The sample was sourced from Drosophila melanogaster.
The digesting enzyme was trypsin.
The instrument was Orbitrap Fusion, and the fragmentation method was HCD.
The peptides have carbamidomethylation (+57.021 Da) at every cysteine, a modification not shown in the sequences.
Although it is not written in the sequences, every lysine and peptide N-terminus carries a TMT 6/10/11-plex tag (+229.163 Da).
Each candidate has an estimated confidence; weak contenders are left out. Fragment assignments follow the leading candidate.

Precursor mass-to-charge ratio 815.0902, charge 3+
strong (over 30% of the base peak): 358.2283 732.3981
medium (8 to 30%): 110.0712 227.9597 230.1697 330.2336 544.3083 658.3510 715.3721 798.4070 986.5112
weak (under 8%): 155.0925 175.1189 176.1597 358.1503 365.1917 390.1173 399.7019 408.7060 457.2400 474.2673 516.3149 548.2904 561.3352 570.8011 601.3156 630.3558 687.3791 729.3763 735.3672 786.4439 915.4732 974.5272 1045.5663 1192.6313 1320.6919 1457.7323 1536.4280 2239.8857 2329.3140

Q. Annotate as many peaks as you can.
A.
175.12,y1
474.27,y4
786.44,y7
974.53,y9
1045.57,y10
1192.63,y11
1320.69,y12
601.32,b3
729.38,b4
915.47,b6
986.51,b7
735.37,b11^2+
457.24,y4-NH3
110.07,Imm-H
230.17,whole tag

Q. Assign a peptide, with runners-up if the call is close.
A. DQQQSVAHQFATSQLAPTTR, probability 0.99

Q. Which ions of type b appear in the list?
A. b3, b4, b6, b7 and b11.

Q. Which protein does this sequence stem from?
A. RE70879p (CG15051, Q9VWU6), residues 328 to 347 (not unique: other genes encoding it, 1).